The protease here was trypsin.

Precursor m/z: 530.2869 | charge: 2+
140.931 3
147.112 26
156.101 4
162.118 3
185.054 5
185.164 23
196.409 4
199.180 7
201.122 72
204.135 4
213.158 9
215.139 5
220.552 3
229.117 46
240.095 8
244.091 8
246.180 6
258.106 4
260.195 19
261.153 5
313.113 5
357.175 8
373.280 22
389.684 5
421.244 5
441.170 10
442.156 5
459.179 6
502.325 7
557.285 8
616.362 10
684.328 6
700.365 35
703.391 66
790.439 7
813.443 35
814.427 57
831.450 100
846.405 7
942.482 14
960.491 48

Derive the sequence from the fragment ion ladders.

The precursor's neutral mass is 1058.559 Da, given m/z 530.2869 and charge 2+.

y series | from C-terminus | start H2O + H+ (19.018):
y1 147.112: +128.094 = K
y2 260.195: +113.083 = L/I
y3 373.280: +113.085 = L/I
y4 502.325: +129.045 = E
y5 616.362: +114.037 = N
y6 703.391: +87.029 = S
y7 831.450: +128.059 = Q
y8 960.491: +129.041 = E
From the end of the y ladder to the whole peptide (MH+): 99.08 = V

b series, read from the N-terminus, beginning at a proton (1.007):
b2 229.117: +228.110 = maybe D + L/I, or E + V, or M + P; order not shown
b3 357.175: +128.058 = Q

Peptide match VEQSNELLK; calc. mass 1058.561 Da. Telling L from I takes more than these masses.

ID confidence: 99%
Annotated peaks: 147.112 = y1, 260.195 = y2, 373.280 = y3, 502.325 = y4, 616.362 = y5, 703.391 = y6, 831.450 = y7, 960.491 = y8, 229.117 = b2, 357.175 = b3, 813.443 = y7-H2O, 814.427 = y7-NH3, 942.482 = y8-H2O, 201.122 = a2, 240.095 = internal EQ-H2O, 244.091 = internal NE, 258.106 = internal EQ, 459.179 = internal EQSN